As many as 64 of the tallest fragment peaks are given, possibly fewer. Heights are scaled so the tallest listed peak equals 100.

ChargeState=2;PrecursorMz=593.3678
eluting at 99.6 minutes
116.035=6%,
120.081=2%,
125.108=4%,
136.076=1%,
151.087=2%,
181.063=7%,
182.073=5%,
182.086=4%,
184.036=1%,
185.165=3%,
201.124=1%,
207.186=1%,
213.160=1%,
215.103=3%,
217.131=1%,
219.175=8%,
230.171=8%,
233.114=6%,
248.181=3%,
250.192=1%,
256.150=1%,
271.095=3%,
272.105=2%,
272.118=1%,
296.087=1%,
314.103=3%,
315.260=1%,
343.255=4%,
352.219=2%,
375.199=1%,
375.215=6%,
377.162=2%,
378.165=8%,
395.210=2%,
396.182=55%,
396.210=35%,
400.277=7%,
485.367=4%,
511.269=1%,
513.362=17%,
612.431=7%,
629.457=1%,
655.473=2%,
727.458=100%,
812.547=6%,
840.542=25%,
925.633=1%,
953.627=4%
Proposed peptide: [+229.1629]-LGIVDLLVD - 0.99
Modifications: a TMT 6/10/11-plex tag on the N-terminus; Precursor error: -0.7 ppm; Precursor neutral mass: 1184.721 Da; Peptide ends: one end was not made by the enzyme; Residues whose order the peaks leave open: V8-D9
Ion assignments: y1-H2O (116.04); internal IV-CO (185.17); internal IV (213.16); y2-H2O (215.10); intact tag (230.17); y2 (233.11); a1 (315.26); b1 (343.26); b2 (400.28); a3 (485.37); b3 (513.36); b4 (612.43); b5 (727.46); a6 (812.55); b6 (840.54); a7 (925.63); b7 (953.63)

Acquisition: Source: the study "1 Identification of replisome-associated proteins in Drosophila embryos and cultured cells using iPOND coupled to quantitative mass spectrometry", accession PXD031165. The biological source of the sample is Drosophila melanogaster. Sample conditions: extract: iPOND streptavidin pull-down of EdU-labelled nascent chromatin; multiplexed conditions: EdU pulse and thymidine chase replicates. The digestion used trypsin. Ion dissociation was performed by HCD.